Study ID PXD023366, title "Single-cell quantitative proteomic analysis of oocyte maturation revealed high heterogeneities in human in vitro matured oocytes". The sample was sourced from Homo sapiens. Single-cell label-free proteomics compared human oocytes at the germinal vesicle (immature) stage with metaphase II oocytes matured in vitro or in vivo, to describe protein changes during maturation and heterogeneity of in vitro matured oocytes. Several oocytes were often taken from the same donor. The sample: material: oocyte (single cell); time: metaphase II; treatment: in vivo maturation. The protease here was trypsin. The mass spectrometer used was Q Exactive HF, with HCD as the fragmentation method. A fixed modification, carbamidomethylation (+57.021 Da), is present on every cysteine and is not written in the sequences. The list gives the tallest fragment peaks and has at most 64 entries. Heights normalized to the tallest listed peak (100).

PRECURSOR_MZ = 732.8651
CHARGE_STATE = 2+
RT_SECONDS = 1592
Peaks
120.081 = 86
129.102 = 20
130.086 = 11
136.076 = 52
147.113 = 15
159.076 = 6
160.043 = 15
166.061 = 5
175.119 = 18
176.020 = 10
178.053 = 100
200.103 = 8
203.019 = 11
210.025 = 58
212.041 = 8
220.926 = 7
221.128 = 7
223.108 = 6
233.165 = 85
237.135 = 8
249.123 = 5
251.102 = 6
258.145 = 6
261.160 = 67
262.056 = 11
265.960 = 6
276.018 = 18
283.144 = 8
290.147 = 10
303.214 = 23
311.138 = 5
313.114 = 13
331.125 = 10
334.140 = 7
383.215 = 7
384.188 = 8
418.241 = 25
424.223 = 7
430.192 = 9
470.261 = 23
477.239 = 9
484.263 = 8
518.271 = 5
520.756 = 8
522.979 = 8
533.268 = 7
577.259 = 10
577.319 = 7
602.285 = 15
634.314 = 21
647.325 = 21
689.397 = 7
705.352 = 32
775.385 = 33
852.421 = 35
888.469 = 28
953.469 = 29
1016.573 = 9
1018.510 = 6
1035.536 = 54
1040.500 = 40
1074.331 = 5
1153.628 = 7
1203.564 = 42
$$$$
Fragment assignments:
175.119 → y1
383.215 → y3
484.263 → y4
647.325 → y5
775.385 → y6
888.469 → y7
1035.536 → y8
518.271 → y8^2+
331.125 → b4
430.192 → b5
577.259 → b6
1018.510 → y8-NH3
313.114 → b4-H2O
258.145 → internal TGV
120.081 → Imm-F
136.076 → Imm-Y
Matches:
1. GDTGVFLQYTHAR (0.99)
Mods: none | Chemical formula: C65H97N19O20 | Precursor mass error: -0.1 ppm | Organism: Homo sapiens